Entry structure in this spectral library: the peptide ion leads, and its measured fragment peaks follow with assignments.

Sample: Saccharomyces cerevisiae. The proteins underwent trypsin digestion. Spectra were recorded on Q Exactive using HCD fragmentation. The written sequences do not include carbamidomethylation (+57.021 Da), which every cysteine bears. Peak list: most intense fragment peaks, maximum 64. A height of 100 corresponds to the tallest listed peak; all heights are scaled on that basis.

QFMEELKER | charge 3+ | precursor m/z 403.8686
84.04, int 11 (immonium E-H2O)
84.08, int 10 (immonium K-NH3)
86.10, int 33 (immonium L/I)
101.07, int 5 (a1)
102.05, int 7 (immonium E)
104.05, int 18 (immonium M)
120.08, int 100 (immonium F)
129.10, int 17
130.09, int 5
136.08, int 17
145.10, int 22
147.11, int 17
166.09, int 20
173.09, int 10
173.13, int 5
175.12, int 14 (y1)
183.11, int 4
199.18, int 4
201.12, int 6
219.15, int 40
230.13, int 5
231.11, int 16
233.10, int 5 (int ME-CO)
233.17, int 12
235.14, int 4
246.18, int 8
247.11, int 6
247.14, int 6
258.12, int 6 (b2-H2O)
261.09, int 4 (int ME)
261.16, int 4
267.13, int 4
273.17, int 10 (y4++)
277.12, int 3
304.16, int 12 (y2)
315.17, int 11
321.70, int 4
328.69, int 7 (y5-H2O++)
357.25, int 8
360.22, int 8
371.23, int 6
393.21, int 14 (y6-H2O++)
397.86, int 10 (parent-H2O+++)
402.21, int 4 (y6++)
408.26, int 4
414.24, int 3
432.25, int 16 (y3)
446.27, int 7
449.72, int 5
459.29, int 3
467.73, int 7 (y7++)
506.34, int 5
518.20, int 6 (b4-H2O)
545.34, int 9 (y4)
559.35, int 18
560.34, int 33
561.34, int 11
635.37, int 11
642.39, int 5
647.25, int 5 (b5-H2O)
659.41, int 4
674.38, int 7 (y5)
706.41, int 7
803.43, int 6 (y6)
Confidence in the match: 0.99

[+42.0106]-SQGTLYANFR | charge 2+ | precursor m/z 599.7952
84.04, int 31 (immonium Q-NH3)
84.08, int 41
86.10, int 74 (immonium L/I)
101.07, int 40 (immonium Q)
102.05, int 12 (a1)
110.07, int 9
112.04, int 25
120.08, int 23 (immonium F)
129.07, int 64
129.10, int 57
130.05, int 12 (b1)
130.09, int 12
136.08, int 18 (immonium Y)
147.11, int 26
169.13, int 6
173.13, int 12
175.12, int 34 (y1)
185.09, int 6
185.13, int 6
185.16, int 7
186.09, int 12 (int QG)
187.14, int 7
198.09, int 8
199.18, int 18
200.14, int 6
201.12, int 12
212.10, int 14
223.16, int 6
227.17, int 14
240.10, int 77 (b2-H2O)
254.15, int 6
258.11, int 14 (b2)
260.20, int 11
269.12, int 18
297.12, int 7 (b3-H2O)
301.15, int 20
305.16, int 9 (y2-NH3)
315.13, int 28 (b3)
322.19, int 12 (y2)
337.19, int 16
380.16, int 7
398.17, int 43 (b4-H2O)
399.16, int 7
416.18, int 11 (b4)
419.20, int 9 (y3-NH3)
436.23, int 23 (y3)
483.25, int 6
507.27, int 63 (y4)
511.24, int 9 (b5-H2O)
517.26, int 10
526.27, int 7 (y9-H2O++)
526.77, int 6 (y9-NH3++)
529.30, int 9
653.30, int 6 (y5-NH3)
670.32, int 100 (y5)
783.42, int 53 (y6)
842.46, int 6
884.45, int 19 (y7)
888.50, int 8
906.46, int 6
923.47, int 18 (y8-H2O)
941.48, int 52 (y8)
1001.57, int 8
1072.60, int 6
Confidence in the match: 0.99